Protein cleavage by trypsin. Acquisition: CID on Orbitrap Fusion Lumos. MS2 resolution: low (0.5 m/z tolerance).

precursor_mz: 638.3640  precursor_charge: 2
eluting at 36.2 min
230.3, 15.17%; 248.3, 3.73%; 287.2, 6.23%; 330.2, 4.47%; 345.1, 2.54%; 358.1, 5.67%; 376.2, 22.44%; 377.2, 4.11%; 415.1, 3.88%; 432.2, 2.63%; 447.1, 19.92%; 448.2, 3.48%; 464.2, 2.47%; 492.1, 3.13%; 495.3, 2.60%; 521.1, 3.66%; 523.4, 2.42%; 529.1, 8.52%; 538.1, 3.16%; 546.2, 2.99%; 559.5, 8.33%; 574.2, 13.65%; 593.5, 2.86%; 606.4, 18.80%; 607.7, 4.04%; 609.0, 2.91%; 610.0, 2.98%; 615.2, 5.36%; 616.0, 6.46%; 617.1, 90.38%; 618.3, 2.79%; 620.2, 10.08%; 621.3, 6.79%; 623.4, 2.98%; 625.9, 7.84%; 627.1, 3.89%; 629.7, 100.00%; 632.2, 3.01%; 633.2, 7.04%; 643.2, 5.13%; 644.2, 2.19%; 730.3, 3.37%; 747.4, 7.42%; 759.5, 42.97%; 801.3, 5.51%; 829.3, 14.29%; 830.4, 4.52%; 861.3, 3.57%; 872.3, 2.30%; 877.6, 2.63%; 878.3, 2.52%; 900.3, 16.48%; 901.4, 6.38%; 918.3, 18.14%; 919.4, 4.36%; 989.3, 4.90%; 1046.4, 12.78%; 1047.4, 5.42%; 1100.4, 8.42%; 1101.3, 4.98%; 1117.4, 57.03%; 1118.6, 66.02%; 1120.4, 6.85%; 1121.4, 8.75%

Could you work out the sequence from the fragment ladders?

In neutral form, the 2+ precursor at m/z 638.3640 has a mass of 1274.713 Da.

From the C-terminus, the y series, with water plus one proton (19.018) as its origin:
y1 376.2: +357.2 = K(+229.16)
y2 447.1: +70.9 = A
y3 633.2: +186.1 = W
y4 747.4: +114.2 = N
y5 861.3: +113.9 = N
y6 918.3: +57.0 = G
y7 989.3: +71.0 = A
Last y ion to MH+: 286.4 = G with the terminal +229.16

Series: b; read from: N-terminus; start: a proton (1.007):
b1 287.2: +286.2 = G with the terminal +229.16
b 415.1: +127.9 = tentatively Q, or A + G, order unknown
b 529.1: +114.0 = N
b 643.2: +114.1 = N
b 829.3: +186.1 = W
b 900.3: +71.0 = A
From the end of the b ladder to the whole peptide (MH+, less water): 357.4 = K(+229.16)

The spectrum matches [TMT6plex]-GAGNNWAK[TMT6plex], whose calculated mass is 1274.714 Da.

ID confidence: 0.99
What each peak is: 376.2 y1 | 447.1 y2 | 633.2 y3 | 747.4 y4 | 861.3 y5 | 918.3 y6 | 989.3 y7 | 287.2 b1 | 415.1 b3 | 529.1 b4 | 643.2 b5 | 829.3 b6 | 900.3 b7 | 730.3 y4-17 | 330.2 a2 | 801.3 a6 | 872.3 a7 | 629.7 precursor-18(2+) | 377.2 y1 isotope | 448.2 y2 isotope | 644.2 b5 isotope | 830.4 b6 isotope | 919.4 y6 isotope